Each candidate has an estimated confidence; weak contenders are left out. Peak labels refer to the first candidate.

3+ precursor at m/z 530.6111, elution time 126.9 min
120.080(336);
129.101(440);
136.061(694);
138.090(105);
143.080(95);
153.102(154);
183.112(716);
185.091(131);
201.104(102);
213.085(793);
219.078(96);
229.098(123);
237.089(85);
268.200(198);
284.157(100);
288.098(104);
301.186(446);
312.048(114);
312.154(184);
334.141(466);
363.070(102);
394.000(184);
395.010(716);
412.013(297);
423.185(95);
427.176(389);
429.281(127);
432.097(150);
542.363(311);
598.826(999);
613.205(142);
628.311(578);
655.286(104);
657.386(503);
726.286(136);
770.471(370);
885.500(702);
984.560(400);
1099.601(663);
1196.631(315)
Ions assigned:
301.186: y3
429.281: y4
542.363: y5
657.386: y6
770.471: y7
885.500: y8
984.560: y9
1099.601: y10
1196.631: y11
598.826: y11^2
129.101: y1-18
284.157: y3-17
183.112: b2-98
185.091: internal PD-28
213.085: internal PD
312.154: internal PDV
427.176: internal PDVD
655.286: internal PDVDLD
Candidate peptides:
#1 IS(ph)IPDVDLDLKGPK (prob. 99%)
Modifications: phosphorylation on S2
Precursor mass error: +0.1 ppm
Intensity explained: 60%
From protein: AHNAK nucleoprotein (AHNAK, A0A5F7ZZ82)
Location: 4871-4884
Species: Macaca mulatta
Observed mass: 1588.811 Da

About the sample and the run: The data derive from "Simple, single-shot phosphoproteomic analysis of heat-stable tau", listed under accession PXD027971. The study covers Macaca mulatta and Rattus norvegicus. Recorded for this sample: material: dorsolateral prefrontal cortex; time: 7 years of age; age group: young; extract: heat-stable fraction, TiO2 phosphopeptide enrichment. Proteolysis: trypsin. Acquisition instrument: Q Exactive.